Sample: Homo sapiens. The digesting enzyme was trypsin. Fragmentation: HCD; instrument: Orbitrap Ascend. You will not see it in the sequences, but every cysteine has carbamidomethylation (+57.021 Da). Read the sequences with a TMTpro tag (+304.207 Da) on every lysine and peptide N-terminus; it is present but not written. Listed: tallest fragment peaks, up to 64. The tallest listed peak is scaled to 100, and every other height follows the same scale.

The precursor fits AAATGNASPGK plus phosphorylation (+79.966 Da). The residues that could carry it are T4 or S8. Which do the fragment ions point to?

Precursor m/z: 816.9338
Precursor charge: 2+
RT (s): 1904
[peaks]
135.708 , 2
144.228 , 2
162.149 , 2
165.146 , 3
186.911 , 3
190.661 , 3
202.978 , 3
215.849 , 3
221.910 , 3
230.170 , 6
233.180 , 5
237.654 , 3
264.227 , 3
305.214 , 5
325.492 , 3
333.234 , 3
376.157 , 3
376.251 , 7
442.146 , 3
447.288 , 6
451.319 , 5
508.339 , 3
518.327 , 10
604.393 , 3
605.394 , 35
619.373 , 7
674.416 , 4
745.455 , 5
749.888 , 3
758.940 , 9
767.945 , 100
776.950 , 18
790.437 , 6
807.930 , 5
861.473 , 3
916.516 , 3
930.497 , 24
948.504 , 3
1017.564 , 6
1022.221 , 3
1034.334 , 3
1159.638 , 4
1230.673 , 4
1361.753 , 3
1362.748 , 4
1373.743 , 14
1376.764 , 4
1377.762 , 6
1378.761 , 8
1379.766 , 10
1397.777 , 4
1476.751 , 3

The residue carrying it is S8: AAATGNAS[Phospho]PGK. Modification at S8 explains b4+ at 619.373, b6+ at 790.437 and b7+ at 861.473; modification at T4 does not.

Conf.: 99%
Assigned peaks: whole tag (305.214) | b1+ (376.251) | b2+ (447.288) | y1+ (451.319) | y2+ (508.339) | b3+ (518.327) | y3+ (605.394) | b4+ (619.373) | y4-H3PO4+ (674.416) | y5-H3PO4+ (745.455) | prec-H3PO4++ (767.945) | b6+ (790.437) | prec-H2O++ (807.930) | b7+ (861.473) | y7-H3PO4+ (916.516) | b8-H3PO4+ (930.497) | y8-H3PO4+ (1017.564) | y10-H3PO4+ (1159.638)